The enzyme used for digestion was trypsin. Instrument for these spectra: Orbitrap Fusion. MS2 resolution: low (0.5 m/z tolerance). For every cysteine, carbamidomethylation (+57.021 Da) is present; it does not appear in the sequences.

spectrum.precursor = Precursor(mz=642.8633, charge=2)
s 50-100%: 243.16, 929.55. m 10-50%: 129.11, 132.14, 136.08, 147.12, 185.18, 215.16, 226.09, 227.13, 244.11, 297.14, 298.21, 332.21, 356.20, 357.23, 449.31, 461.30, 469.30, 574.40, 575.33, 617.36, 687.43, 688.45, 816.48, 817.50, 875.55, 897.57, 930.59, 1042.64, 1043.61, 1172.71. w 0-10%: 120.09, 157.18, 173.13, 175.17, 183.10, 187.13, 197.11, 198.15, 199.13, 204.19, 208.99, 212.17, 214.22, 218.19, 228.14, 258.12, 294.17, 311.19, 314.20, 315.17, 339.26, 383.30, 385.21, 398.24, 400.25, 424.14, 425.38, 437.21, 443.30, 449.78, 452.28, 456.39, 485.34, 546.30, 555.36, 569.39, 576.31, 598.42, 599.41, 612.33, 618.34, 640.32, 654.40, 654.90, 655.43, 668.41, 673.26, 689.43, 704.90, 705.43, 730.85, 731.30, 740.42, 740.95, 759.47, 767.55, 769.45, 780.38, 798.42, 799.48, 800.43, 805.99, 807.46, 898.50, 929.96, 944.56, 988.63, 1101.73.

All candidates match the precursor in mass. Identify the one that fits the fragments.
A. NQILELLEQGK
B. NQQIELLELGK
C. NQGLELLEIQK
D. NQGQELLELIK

Answer: A, NQILELLEQGK. Matching b and y ions: 13 for A, 4 for B, 6 for C and 3 for D.

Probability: 99%
Explained peaks: 147.12 y1 +K; 204.19 y2 +G; 332.21 y3 +Q; 461.30 y4 +E; 574.40 y5 +L; 687.43 y6 +L; 816.48 y7 +E; 929.55 y8 +L; 1042.64 y9 +I; 243.16 b2 +NQ; 356.20 b3 +I; 469.30 b4 +L; 598.42 b5 +E; 129.11 y1-H2O; 187.13 y2-NH3; 314.20 y3-H2O; 315.17 y3-NH3; 443.30 y4-H2O; 798.42 y7-H2O; 226.09 b2-NH3; 339.26 b3-NH3; 452.28 b4-NH3; 807.46 b7-NH3; 215.16 a2; 575.33 y5 isotope; 817.50 y7 isotope